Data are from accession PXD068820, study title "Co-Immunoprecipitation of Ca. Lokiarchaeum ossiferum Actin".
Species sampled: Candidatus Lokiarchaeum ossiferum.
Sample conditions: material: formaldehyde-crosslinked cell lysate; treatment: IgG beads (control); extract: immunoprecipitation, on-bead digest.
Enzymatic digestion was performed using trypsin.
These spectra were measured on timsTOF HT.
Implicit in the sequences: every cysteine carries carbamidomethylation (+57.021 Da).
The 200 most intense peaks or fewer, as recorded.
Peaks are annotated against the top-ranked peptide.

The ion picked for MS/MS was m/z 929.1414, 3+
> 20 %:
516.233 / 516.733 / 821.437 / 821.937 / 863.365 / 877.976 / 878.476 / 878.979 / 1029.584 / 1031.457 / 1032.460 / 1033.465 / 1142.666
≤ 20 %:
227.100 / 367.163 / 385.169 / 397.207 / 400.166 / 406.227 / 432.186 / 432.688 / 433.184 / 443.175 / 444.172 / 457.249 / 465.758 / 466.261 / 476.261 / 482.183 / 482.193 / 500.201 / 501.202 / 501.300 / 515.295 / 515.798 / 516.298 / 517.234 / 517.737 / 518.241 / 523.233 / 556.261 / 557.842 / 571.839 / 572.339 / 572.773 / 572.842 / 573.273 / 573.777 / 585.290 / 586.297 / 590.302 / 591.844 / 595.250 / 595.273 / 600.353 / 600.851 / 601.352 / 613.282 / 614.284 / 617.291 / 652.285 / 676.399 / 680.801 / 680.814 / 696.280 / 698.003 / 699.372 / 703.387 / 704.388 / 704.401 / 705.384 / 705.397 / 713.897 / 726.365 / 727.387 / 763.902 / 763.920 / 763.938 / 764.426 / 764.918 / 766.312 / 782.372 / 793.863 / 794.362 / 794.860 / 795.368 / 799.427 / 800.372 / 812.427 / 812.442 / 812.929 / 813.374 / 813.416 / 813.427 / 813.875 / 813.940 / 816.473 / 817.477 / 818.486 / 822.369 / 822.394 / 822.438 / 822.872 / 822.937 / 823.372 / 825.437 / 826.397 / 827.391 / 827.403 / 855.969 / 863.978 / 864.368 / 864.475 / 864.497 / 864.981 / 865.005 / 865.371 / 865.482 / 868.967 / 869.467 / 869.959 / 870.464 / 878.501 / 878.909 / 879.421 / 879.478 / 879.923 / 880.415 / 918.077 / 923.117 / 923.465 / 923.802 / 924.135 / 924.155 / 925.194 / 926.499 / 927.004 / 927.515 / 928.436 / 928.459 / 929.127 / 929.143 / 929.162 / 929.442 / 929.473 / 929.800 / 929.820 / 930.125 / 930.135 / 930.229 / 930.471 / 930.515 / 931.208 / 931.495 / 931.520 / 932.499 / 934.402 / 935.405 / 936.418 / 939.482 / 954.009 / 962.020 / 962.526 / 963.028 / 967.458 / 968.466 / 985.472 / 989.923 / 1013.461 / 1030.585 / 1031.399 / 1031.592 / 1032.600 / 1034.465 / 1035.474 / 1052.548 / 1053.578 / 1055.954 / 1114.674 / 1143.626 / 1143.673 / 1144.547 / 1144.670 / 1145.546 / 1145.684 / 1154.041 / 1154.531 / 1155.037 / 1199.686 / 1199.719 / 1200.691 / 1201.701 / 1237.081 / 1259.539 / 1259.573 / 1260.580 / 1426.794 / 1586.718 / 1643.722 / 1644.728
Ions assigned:
m/z 385.17: int(GPET)
m/z 397.21: int(IGPE)
m/z 432.19: y8++
m/z 432.69: y8++ isotope
m/z 443.18: int(PETD)
m/z 457.25: b8-NH3++
m/z 465.76: b8++
m/z 466.26: b8++ isotope
m/z 476.26: b4
m/z 515.30: b9++
m/z 515.80: b9++ isotope
m/z 516.23: y10++
m/z 516.30: b9++ 2nd isotope
m/z 516.73: y10++ isotope
m/z 517.23: y10++ 2nd isotope
m/z 517.74: y10++ 3rd isotope
m/z 556.26: int(PETDI)
m/z 571.84: b10++
m/z 572.34: b10++ isotope
m/z 572.77: y11++
m/z 572.84: b10++ 2nd isotope
m/z 573.27: b5-NH3
m/z 590.30: b5
m/z 591.84: b11-NH3++
m/z 600.35: b11++
m/z 600.85: b11++ isotope
m/z 601.35: b11++ 2nd isotope
m/z 680.81: y13++
m/z 703.39: b6
m/z 704.39: b6 isotope
m/z 704.40: b13-H2O++
m/z 705.40: b6 2nd isotope
m/z 763.92: b14++
m/z 766.31: y7
m/z 793.86: y15++
m/z 794.36: y15++ isotope
m/z 794.86: y15++ 2nd isotope
m/z 795.37: y15++ 3rd isotope
m/z 812.43: b15-H2O++
m/z 812.93: b15-NH3++
m/z 813.37: y16-H2O++
m/z 813.43: b15-NH3++ isotope
m/z 813.88: y16-H2O++ isotope
m/z 816.47: b7
m/z 817.48: b7 isotope
m/z 818.49: b7 2nd isotope
m/z 821.44: b15++
m/z 821.94: b15++ isotope
m/z 822.37: y16++
m/z 822.44: b15++ 2nd isotope
m/z 822.87: y16++ isotope
m/z 822.94: b15++ 3rd isotope
m/z 823.37: y16++ 2nd isotope
m/z 863.37: y8
m/z 864.37: y8 isotope
m/z 868.97: b16-H2O++
m/z 869.47: b16-NH3++
m/z 877.98: b16++
m/z 878.48: b16++ isotope
m/z 878.91: y17++
m/z 878.98: b16++ 2nd isotope
m/z 879.48: b16++ 3rd isotope
m/z 923.47: parent-NH3+++
m/z 923.80: parent-NH3+++ isotope
m/z 924.14: parent-NH3+++ 2nd isotope
m/z 926.50: b17++
m/z 927.00: b17++ isotope
m/z 934.40: y9
m/z 935.41: y9 isotope
m/z 962.02: b18++
m/z 962.53: b18++ isotope
m/z 963.03: b18++ 2nd isotope
m/z 967.46: y10-CH4SO
m/z 968.47: y10-CH4SO isotope
m/z 985.47: y19++
m/z 1013.46: y10-H2O
m/z 1029.58: b9
m/z 1030.59: b9 isotope
m/z 1031.46: y10
m/z 1031.59: b9 2nd isotope
m/z 1032.46: y10 isotope
m/z 1032.60: b9 3rd isotope
m/z 1033.47: y10 2nd isotope
m/z 1034.47: y10 3rd isotope
m/z 1114.67: a10
m/z 1142.67: b10
m/z 1143.67: b10 isotope
m/z 1144.55: y11
m/z 1144.67: b10 2nd isotope
m/z 1145.55: y11 isotope
m/z 1199.69: b11
m/z 1200.69: b11 isotope
m/z 1201.70: b11 2nd isotope
m/z 1259.57: y12
m/z 1260.58: y12 isotope
m/z 1586.72: y15
m/z 1643.72: y16
m/z 1644.73: y16 isotope
Proposed peptide: RFTANIINVIGPETDIPAPDM[+15.9949]NTGGR (confidence 99%)
Molecular formula: C119H193N35O40S; Mass error: +5.7 ppm; Explained intensity: 81%; Protein match: Glutamate dehydrogenase (NEF87_004432, A0ABY6HZ48); Position in protein: 127-152; Residues the ladder does not order: R1-A4, P12-E13, D20-R26